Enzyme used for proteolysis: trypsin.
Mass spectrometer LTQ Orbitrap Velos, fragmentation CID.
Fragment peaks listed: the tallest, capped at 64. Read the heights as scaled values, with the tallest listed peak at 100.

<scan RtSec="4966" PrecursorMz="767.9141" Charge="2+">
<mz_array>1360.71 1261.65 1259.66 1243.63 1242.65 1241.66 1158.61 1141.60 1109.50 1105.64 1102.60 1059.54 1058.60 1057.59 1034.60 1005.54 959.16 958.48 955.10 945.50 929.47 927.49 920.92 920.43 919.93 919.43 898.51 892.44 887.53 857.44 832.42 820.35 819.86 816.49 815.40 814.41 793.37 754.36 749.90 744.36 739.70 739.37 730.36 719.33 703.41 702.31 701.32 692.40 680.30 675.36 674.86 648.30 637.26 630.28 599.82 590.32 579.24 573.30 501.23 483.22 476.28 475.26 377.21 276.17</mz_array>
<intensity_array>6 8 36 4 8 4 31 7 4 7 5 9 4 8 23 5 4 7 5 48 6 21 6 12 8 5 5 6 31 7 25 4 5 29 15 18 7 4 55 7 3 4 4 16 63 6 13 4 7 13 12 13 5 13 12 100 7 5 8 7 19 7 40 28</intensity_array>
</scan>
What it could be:
1. SVNEAFALLNVTTR | near certain
Elemental formula: C67H111N19O22; Share of listed intensity explained: 70%; Bonds covered: 11 of 13; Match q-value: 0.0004; Observed mass: 1533.814 Da; Residues whose order the peaks leave open: S1-V2, N3-E4
Labelled peaks: y2+ 276.17, y3+ 377.21, y4+ 476.28, b5-H2O+ 483.22, b5+ 501.23, y5-NH3+ 573.30, y5+ 590.32, b6-H2O+ 630.28, b6+ 648.30, y12++ 674.86, y12++ isotope 675.36, b7-H2O+ 701.32, y6+ 703.41, b7+ 719.33, b8-H2O+ 814.41, y7+ 816.49, b8+ 832.42, y8+ 887.53, b9-H2O+ 927.49, b9+ 945.50, y9+ 1034.60, b10+ 1059.54, y10+ 1105.64, b11-NH3+ 1141.60, b11+ 1158.61, b12+ 1259.66, b13+ 1360.71